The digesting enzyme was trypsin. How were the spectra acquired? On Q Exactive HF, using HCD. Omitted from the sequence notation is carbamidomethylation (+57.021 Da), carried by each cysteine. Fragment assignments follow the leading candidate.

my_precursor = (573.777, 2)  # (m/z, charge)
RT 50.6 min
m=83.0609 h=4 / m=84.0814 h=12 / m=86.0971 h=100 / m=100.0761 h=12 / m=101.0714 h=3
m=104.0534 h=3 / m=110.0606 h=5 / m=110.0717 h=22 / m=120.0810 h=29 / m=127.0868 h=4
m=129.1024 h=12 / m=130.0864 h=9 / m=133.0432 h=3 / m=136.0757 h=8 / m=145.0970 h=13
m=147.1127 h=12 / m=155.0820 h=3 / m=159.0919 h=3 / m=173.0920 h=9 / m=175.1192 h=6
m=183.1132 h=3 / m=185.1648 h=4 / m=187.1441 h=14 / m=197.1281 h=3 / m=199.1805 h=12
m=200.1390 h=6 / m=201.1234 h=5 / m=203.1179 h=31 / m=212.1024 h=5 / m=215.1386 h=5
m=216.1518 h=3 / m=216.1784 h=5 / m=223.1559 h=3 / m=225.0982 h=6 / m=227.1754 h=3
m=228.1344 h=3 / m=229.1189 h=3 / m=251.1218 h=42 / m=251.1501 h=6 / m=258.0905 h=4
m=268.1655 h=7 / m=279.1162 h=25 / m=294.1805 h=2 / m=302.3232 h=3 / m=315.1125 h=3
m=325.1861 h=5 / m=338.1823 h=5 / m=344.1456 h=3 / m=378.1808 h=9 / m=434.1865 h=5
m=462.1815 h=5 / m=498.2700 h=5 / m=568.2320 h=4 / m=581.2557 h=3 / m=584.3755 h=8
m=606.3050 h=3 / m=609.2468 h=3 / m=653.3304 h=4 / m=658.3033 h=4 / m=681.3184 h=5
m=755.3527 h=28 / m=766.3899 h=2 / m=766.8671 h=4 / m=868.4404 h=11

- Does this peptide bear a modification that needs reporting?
  No, nothing to report.

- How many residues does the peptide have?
  Residues: 9.

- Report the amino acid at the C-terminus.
  K, lysine.

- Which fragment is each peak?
  Imm-K-NH3 at 84.0814, Imm-L/I at 86.0971, Imm-M at 104.0534, Imm-F at 120.0810, y1-H2O+ at 129.1024, y1-NH3+ at 130.0864, Imm-C(cam) at 133.0432, y1+ at 147.1127, a2+ at 251.1218, int PC at 258.0905, b2+ at 279.1162, y2+ at 294.1805, int PCG at 315.1125, y6++ at 378.1808, int PCGF at 462.1815, y4+ at 498.2700, int PCGFF at 609.2468, y5+ at 658.3033, y6+ at 755.3527, y7+ at 868.4404

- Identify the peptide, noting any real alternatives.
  {"FMLPCGFFK": "99%"}

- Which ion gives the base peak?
  The signal at m/z 86.0971 corresponds to Imm-L/I, namely the immonium ion of leucine or isoleucine.

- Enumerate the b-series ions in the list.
  b2.